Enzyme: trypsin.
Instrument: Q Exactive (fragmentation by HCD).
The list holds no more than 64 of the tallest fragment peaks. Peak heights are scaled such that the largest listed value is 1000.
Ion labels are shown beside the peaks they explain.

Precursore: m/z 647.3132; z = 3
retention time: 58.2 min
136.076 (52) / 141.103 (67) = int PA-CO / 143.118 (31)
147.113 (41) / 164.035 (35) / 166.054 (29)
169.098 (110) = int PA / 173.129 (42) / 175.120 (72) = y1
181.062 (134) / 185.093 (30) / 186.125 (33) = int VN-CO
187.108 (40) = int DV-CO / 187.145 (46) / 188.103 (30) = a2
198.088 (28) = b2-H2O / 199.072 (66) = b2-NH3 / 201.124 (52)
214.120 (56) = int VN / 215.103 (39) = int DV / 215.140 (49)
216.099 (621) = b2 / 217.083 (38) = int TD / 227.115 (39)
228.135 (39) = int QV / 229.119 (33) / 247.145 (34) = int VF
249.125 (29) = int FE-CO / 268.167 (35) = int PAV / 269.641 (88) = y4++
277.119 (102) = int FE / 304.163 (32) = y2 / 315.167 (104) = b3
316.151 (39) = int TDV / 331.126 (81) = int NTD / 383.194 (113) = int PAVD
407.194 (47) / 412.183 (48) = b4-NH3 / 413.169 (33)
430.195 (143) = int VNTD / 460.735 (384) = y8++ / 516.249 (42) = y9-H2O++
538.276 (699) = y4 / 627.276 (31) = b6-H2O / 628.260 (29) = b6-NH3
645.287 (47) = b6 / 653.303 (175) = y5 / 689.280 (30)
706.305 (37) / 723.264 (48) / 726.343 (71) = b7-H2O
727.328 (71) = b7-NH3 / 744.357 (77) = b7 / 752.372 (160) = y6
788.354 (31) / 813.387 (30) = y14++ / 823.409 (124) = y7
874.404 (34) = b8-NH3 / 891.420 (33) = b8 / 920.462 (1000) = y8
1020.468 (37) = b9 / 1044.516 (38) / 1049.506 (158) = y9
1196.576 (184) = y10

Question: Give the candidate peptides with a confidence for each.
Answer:
1. SQVNTDVFEPAVDPHER, very strong, 99%

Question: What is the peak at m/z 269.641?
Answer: For m/z 269.641, the assignment is y4++: the last 4 residues (PHER), charge 2+.